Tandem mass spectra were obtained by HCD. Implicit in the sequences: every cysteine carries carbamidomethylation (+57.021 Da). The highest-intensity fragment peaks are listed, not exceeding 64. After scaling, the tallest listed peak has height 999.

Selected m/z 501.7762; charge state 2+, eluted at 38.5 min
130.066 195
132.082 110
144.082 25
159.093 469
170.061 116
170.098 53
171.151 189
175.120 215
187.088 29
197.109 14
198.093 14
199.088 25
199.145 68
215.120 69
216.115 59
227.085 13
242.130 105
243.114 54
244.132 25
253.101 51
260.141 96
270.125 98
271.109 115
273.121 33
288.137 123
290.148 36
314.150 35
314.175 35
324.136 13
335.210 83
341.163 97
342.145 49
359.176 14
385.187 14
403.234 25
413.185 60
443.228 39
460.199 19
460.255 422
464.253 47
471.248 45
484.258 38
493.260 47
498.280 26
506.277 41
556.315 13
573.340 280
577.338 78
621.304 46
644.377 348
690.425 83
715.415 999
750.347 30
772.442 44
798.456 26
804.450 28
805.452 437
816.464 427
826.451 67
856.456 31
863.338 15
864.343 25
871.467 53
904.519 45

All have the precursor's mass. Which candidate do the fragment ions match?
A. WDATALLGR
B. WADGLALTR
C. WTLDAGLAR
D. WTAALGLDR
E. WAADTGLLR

D
Count of matched b and y ions: 2 for A, 2 for B, 4 for C, 10 for D and 2 for E.

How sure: secure, 99%
Fragment ions: [(175.120, "y1"), (290.148, "y2"), (403.234, "y3"), (460.255, "y4"), (573.340, "y5"), (644.377, "y6"), (715.415, "y7"), (816.464, "y8"), (288.137, "b2"), (359.176, "b3"), (273.121, "y2-NH3"), (443.228, "y4-NH3"), (556.315, "y5-NH3"), (314.175, "y6-NH3^2"), (798.456, "y8-H2O"), (270.125, "b2-H2O"), (341.163, "b3-H2O"), (260.141, "a2"), (493.260, "precursor-NH3^2"), (244.132, "internal-TAA"), (159.093, "immonium W")]